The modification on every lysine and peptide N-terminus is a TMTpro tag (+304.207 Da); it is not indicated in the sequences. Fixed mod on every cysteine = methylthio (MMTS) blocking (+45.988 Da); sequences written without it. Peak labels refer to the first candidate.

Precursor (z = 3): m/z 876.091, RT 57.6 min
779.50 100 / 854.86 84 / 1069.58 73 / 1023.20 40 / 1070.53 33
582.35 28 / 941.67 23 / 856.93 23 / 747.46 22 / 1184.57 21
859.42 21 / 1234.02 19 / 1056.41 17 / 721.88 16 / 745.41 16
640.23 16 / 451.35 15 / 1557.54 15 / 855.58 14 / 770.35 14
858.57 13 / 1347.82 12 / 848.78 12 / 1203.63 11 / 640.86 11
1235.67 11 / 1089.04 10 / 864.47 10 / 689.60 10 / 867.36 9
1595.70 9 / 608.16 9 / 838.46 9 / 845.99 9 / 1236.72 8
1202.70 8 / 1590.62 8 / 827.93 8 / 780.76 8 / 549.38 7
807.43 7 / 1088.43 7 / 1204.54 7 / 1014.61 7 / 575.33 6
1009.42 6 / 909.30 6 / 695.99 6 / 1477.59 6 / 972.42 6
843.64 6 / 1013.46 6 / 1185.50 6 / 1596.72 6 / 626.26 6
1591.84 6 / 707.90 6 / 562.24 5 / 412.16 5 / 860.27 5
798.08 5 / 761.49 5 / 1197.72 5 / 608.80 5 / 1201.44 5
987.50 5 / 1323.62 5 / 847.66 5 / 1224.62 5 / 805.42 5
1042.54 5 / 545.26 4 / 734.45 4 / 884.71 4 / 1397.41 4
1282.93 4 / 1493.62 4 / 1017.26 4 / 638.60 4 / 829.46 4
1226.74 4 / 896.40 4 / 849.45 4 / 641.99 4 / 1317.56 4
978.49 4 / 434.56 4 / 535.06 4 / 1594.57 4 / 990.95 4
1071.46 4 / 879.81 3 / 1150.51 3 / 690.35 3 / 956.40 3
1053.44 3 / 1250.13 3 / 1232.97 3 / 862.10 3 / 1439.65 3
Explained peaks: 779.50 -> b(11)^2+, 1069.58 -> y(6), 1023.20 -> b(15)^2+, 1070.53 -> y(6) isotope, 582.35 -> y(2), 941.67 -> b(14)^2+, 1184.57 -> y(7), 859.42 -> y(4), 721.88 -> b(10)^2+, 745.41 -> y(3), 640.23 -> b(9)^2+, 451.35 -> y(1), 1557.54 -> b(11), 770.35 -> b(11)-H2O^2+, 1347.82 -> y(8), 807.43 -> y(10)^2+, 1088.43 -> b(16)^2+, 1013.46 -> b(7), 1185.50 -> y(7) isotope, 626.26 -> a(3), 860.27 -> y(4) isotope, 1150.51 -> b(8), 956.40 -> b(6)
Putative peptide: AMM(+15.99)SQSGHEYDPINYMK - 0.55; else AM(+15.99)MSQSGHEYDPINYMK - 0.45
Protein match: E3 ubiquitin-protein ligase RBBP6 (RBBP6, Q7Z6E9) | Protein's organism: Homo sapiens

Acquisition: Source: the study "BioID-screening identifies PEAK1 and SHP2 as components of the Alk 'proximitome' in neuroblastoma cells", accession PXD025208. Species of origin: Homo sapiens. Sample conditions: strain: neuroblastoma cell line expressing inducible ALK-BirA*; material: cells; extract: streptavidin pull-down of biotinylated proteins. Proteolysis was carried out with trypsin. Instrument and fragmentation method: Orbitrap Fusion Lumos, CID. Fragment m/z values are accurate only to about 0.5.